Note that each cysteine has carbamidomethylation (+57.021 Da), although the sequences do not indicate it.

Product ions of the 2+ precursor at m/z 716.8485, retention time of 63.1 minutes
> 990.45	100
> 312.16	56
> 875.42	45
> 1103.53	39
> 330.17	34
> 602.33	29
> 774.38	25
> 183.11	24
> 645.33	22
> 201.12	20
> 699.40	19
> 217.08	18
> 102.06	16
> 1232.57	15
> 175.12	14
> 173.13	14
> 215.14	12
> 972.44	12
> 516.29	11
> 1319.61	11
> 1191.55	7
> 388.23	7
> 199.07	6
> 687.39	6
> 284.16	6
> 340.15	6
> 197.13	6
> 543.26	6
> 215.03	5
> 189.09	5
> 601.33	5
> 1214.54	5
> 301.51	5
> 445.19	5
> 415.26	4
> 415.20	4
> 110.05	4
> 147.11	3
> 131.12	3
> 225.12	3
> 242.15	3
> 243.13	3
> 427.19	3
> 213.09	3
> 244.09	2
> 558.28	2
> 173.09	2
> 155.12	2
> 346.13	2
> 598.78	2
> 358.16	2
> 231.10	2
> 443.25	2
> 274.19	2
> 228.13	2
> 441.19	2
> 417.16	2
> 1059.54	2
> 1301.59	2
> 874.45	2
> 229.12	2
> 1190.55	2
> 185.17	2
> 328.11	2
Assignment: LSEIDTEEQNVR
Confidence in the match: almost certain
Also possible: none found
Monoisotopic mass: 1431.6842 Da
Precursor error: -1.2 ppm
Bonds covered: 11 of 11
Observed mass: 1431.682 Da
Residues whose order the peaks leave open: none
What each peak is: 102.06 immonium E, 173.13 a2, 175.12 y1, 183.11 b2-H2O, 189.09 internal-SE-CO, 199.07 internal-SE-H2O, 201.12 b2, 213.09 internal-TE-H2O, 215.14 internal-EI-CO, 217.08 internal-SE, 225.12 internal-EI-H2O, 229.12 internal-ID, 231.10 internal-TE, 243.13 internal-EI, 274.19 y2, 312.16 b3-H2O, 328.11 internal-DTE-H2O, 330.17 b3, 340.15 internal-EID-H2O, 346.13 internal-DTE, 358.16 internal-EID, 388.23 y3, 415.26 a4, 443.25 b4, 445.19 internal-SEID, 516.29 y4, 543.26 y9-H2O²⁺, 558.28 b5, 645.33 y5, 774.38 y6, 875.42 y7, 972.44 y8-H2O, 990.45 y8, 1103.53 y9, 1232.57 y10, 1301.59 y11-H2O, 1319.61 y11

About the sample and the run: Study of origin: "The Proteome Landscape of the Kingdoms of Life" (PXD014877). Conditions of this sample: organism: Gallus gallus; fraction: high-pH fraction 7. enzyme=trypsin. Run on Q Exactive, fragmented with HCD.